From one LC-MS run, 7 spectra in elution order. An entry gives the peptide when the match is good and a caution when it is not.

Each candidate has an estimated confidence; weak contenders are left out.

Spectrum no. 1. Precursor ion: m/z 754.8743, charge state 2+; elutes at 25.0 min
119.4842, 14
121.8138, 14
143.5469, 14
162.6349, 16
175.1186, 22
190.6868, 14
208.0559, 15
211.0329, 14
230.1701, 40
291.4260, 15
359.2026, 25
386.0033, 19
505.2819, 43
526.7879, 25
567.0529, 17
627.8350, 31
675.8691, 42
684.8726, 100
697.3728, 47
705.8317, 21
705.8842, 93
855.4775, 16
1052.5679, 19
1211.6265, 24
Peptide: [TMT6plex]-SSTPPRQS[Phospho]PSR
Match probability: 0.90
Labelled peaks: 175.1186 y1 | 230.1701 whole tag | 359.2026 y3 | 505.2819 b3 | 526.7879 b8-H3PO4 2+ | 705.8842 p-H3PO4 2+ | 855.4775 b6 | 1052.5679 b8-H3PO4

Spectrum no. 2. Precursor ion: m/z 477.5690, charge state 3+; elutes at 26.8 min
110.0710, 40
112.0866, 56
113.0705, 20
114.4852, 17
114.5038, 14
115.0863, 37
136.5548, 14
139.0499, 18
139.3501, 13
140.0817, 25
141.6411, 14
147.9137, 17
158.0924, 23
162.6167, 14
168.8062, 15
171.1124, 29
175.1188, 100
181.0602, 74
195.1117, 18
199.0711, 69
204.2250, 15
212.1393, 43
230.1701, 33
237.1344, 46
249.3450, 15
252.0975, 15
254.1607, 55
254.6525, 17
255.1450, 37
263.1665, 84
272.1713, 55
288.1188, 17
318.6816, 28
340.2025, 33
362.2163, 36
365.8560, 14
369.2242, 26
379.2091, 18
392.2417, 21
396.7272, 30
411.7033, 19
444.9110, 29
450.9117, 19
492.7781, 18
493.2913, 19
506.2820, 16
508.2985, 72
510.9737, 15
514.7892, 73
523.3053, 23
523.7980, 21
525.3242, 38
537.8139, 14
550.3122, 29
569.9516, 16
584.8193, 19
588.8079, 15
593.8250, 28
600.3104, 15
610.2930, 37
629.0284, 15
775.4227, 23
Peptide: [Acetyl]-SSAPRS[Phospho]PTPRPR
Match probability: 0.85
Alternative assignments: [Acetyl]-SSAPRSPT[Phospho]PRPR 0.10
Labelled peaks, taking the likeliest candidate: 112.0866 R-NH3 immonium | 158.0924 y1-NH3 | 175.1188 y1 | 199.0711 b2-H2O | 254.1607 y2-H2O | 254.6525 y4-NH3 2+ | 255.1450 y2-NH3 | 263.1665 y4 2+ | 272.1713 y2 | 288.1188 b3 | 362.2163 y6 2+ | 396.7272 y7-H3PO4 2+ | 444.9110 p-H3PO4 3+ | 508.2985 y4-NH3 | 523.3053 y9-H3PO4 2+ | 525.3242 y4 | 610.2930 b6-H3PO4

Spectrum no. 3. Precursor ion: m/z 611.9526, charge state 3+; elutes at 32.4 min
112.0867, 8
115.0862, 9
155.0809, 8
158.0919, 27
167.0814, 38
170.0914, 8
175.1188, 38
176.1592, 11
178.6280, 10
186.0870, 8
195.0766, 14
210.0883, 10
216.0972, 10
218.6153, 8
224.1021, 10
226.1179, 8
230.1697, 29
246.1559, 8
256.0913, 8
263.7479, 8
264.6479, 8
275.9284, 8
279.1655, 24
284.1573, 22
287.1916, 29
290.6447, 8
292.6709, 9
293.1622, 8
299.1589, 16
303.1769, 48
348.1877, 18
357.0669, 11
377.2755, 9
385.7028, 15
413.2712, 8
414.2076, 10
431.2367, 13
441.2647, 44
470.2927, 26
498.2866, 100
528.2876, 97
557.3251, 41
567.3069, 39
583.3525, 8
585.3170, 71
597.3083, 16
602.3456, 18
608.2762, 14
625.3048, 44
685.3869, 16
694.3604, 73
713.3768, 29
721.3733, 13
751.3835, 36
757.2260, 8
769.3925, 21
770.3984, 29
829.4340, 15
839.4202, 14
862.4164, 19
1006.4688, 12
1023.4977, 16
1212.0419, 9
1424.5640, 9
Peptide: [TMT6plex]-GPGGSQGSQGPS[Phospho]PQGAR
Match probability: 0.99
Labelled peaks: 112.0867 R-NH3 immonium | 155.0809 int PG | 158.0919 y1-NH3 | 175.1188 y1 | 186.0870 int QG | 216.0972 int SQ | 226.1179 int PQ | 230.1697 whole tag | 246.1559 y2 | 264.6479 y5 2+ | 287.1916 b1 | 299.1589 y6-H3PO4 2+ | 303.1769 y3 | 413.2712 a3 | 414.2076 y4-NH3 | 431.2367 y4 | 441.2647 b3 | 470.2927 a4 | 498.2866 b4 | 528.2876 y5 | 557.3251 a5 | 567.3069 b5-H2O | 585.3170 b5 | 597.3083 y6-H3PO4 | 685.3869 a6 | 694.3604 y7-H3PO4 | 713.3768 b6 | 751.3835 y8-H3PO4 | 770.3984 b7 | 839.4202 b8-H2O | 1023.4977 y11-H3PO4

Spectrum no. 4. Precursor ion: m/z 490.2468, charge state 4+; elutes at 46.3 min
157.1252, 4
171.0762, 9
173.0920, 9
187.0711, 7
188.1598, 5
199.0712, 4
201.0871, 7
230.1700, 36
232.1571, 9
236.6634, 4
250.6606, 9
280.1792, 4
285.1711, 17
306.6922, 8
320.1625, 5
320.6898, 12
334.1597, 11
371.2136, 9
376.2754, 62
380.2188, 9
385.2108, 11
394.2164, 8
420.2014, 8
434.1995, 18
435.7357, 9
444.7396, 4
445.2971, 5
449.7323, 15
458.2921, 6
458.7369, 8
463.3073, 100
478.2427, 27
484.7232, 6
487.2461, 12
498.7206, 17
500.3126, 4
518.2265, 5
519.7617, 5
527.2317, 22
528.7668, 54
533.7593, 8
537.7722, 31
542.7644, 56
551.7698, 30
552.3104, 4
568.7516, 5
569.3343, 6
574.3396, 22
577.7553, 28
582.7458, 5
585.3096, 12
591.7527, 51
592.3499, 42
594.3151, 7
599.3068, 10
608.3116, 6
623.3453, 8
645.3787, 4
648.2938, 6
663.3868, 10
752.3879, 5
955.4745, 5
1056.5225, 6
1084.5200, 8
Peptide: [TMT6plex]-NRS[Phospho]AEEGELAESK[TMT6plex]
Match probability: 0.99
Labelled peaks: 173.0920 int AE-CO | 187.0711 int EG | 201.0871 int AE | 230.1700 whole tag | 232.1571 y2 2+ | 250.6606 b2 2+ | 285.1711 b3-H3PO4 2+ | 320.6898 b4-H3PO4 2+ | 334.1597 b3 2+ | 376.2754 y1 | 385.2108 b5-H3PO4 2+ | 434.1995 b5 2+ | 445.2971 y2-H2O | 449.7323 b6-H3PO4 2+ | 463.3073 y2 | 478.2427 b7-H3PO4 2+ | 498.7206 b6 2+ | 500.3126 b2 | 518.2265 b7-H2O 2+ | 527.2317 b7 2+ | 542.7644 b8-H3PO4 2+ | 569.3343 b3-H3PO4 | 574.3396 y3-H2O | 582.7458 b8-H2O 2+ | 591.7527 b8 2+ | 592.3499 y3 | 599.3068 b9-H3PO4 2+ | 645.3787 y4-H2O | 648.2938 b9 2+ | 663.3868 y4 | 955.4745 b7-H3PO4 | 1084.5200 b8-H3PO4

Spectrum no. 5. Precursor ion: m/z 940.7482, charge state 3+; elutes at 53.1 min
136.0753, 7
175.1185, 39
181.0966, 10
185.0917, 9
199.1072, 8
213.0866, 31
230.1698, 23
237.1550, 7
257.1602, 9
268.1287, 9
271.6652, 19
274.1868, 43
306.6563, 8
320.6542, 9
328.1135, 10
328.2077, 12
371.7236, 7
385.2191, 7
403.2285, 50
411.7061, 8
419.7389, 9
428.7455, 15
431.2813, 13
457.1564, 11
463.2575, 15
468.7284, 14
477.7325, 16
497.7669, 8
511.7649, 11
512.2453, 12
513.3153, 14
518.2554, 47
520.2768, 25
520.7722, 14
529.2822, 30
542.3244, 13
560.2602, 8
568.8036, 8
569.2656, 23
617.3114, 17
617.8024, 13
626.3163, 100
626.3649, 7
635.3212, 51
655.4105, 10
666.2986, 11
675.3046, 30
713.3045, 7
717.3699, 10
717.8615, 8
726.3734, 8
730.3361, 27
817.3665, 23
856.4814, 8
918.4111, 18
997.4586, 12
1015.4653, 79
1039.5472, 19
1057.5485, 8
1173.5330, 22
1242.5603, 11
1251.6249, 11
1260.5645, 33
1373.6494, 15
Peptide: [TMT6plex]-SRS[Phospho]LSNS[Phospho]NPDISGTPTSPDDEVR
Match probability: 0.80
Alternative assignments: [TMT6plex]-S[Phospho]RSLSNS[Phospho]NPDISGTPTSPDDEVR 0.20
Labelled peaks, taking the likeliest candidate: 175.1185 y1 | 181.0966 int TP-H2O | 185.0917 int SP | 199.1072 int TP | 213.0866 int PD | 230.1698 whole tag | 237.1550 b2 2+ | 257.1602 y2-NH3 | 271.6652 b3-H3PO4 2+ | 274.1868 y2 | 320.6542 b3 2+ | 328.1135 int PDD | 328.2077 b4-H3PO4 2+ | 371.7236 b5-H3PO4 2+ | 385.2191 y3-H2O | 403.2285 y3 | 411.7061 b5-H2O 2+ | 428.7455 b6-H3PO4 2+ | 457.1564 int PDDE | 468.7284 b6-H2O 2+ | 477.7325 b6 2+ | 512.2453 b7-H3PO4 2+ | 518.2554 y4 | 542.3244 b3-H3PO4 | 569.2656 b8-H3PO4 2+ | 655.4105 b4-H3PO4 | 675.3046 b10-H3PO4 2+ | 713.3045 y6-NH3 | 730.3361 y6 | 817.3665 y7 | 856.4814 b6-H3PO4 | 918.4111 y8 | 997.4586 y9-H2O | 1015.4653 y9 | 1173.5330 y11 | 1242.5603 y12-H2O | 1260.5645 y12 | 1373.6494 y13

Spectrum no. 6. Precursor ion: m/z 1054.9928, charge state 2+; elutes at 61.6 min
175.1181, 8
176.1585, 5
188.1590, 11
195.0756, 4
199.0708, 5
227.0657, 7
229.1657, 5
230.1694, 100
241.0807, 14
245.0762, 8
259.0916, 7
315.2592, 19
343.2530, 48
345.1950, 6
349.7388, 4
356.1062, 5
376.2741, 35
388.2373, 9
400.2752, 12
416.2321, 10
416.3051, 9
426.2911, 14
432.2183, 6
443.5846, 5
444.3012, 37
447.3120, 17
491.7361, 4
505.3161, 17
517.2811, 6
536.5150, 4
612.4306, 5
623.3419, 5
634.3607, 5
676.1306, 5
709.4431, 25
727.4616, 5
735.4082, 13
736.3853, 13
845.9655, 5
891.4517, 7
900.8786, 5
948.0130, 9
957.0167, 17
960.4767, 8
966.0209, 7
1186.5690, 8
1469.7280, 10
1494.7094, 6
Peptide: [TMT6plex]-LTPVSPES[Phospho]SS[Phospho]TEEK[TMT6plex]
Match probability: 0.30
Alternative assignments: [TMT6plex]-LTPVSPES[Phospho]S[Phospho]STEEK[TMT6plex] 0.25; [TMT6plex]-LTPVS[Phospho]PESSS[Phospho]TEEK[TMT6plex] 0.20; [TMT6plex]-LTPVS[Phospho]PESS[Phospho]STEEK[TMT6plex] 0.15
Labelled peaks, taking the likeliest candidate: 230.1694 whole tag | 315.2592 a1 | 343.2530 b1 | 376.2741 y1 | 416.3051 a2 | 426.2911 b2-H2O | 444.3012 b2 | 505.3161 y2 | 634.3607 y3 | 709.4431 b5-H2O | 727.4616 b5 | 735.4082 y4 | 891.4517 y6-H3PO4

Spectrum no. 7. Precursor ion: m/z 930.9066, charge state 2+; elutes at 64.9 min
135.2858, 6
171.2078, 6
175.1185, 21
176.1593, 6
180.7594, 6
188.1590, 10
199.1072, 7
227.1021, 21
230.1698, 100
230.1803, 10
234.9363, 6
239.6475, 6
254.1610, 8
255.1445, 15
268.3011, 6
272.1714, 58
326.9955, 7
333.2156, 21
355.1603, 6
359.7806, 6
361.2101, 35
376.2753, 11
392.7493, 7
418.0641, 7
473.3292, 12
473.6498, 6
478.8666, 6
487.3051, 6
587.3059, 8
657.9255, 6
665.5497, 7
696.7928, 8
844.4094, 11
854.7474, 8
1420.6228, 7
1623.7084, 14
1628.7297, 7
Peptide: [TMT6plex]-MPEQEY[Phospho]EFPEPR
Match probability: 0.90
Labelled peaks: 175.1185 y1 | 230.1698 whole tag | 254.1610 y2-H2O | 255.1445 y2-NH3 | 272.1714 y2 | 333.2156 a1 | 355.1603 int PEQ | 361.2101 b1 | 587.3059 b3 | 844.4094 b5

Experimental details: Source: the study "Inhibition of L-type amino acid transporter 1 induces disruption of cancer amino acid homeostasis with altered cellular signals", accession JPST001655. The material is from Homo sapiens. The digestion used trypsin. Spectra from Q Exactive.